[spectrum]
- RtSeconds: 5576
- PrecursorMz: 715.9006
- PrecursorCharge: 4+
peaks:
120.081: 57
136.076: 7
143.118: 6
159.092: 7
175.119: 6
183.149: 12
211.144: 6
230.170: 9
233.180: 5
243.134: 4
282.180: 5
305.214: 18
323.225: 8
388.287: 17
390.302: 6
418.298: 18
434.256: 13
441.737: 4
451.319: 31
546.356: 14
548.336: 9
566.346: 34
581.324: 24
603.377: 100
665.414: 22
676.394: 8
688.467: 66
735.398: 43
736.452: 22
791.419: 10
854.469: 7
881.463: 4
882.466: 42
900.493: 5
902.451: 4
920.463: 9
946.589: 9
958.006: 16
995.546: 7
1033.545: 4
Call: [TMTpro]-EFPGFLEN[Deamidated]QK[TMTpro]DPLAVDK[TMTpro]
Reliability: favoured
Runners-up: [TMTpro]-EFPGFLENQ[Deamidated]K[TMTpro]DPLAVDK[TMTpro] (outside chance)
From protein: Protein S100-A10 (S100A10, P60903) | Location: 38-54 | Species: Homo sapiens | Observed mass: 2859.573 Da
Ions assigned, taking the likeliest candidate: {"120.081": "immonium F", "183.149": "int. PL-28", "211.144": "int. PL", "243.134": "int. LE", "282.180": "int. PLA", "305.214": "whole tag", "434.256": "b_1", "451.319": "y_1", "548.336": "y_2-18", "566.346": "y_2", "581.324": "b_2", "665.414": "y_3", "676.394": "int. N[Deamidated]QK[TMTpro]", "735.398": "b_4", "736.452": "y_4", "791.419": "int. N[Deamidated]QK[TMTpro]D", "854.469": "a_5", "882.466": "b_5", "900.493": "b_10(2+)", "946.589": "y_6", "958.006": "b_11(2+)", "995.546": "b_6"}

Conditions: This sample is of Homo sapiens origin. Digestion of the proteins employed trypsin. The mass spectrometer used was Orbitrap Exploris 480, with HCD as the fragmentation method.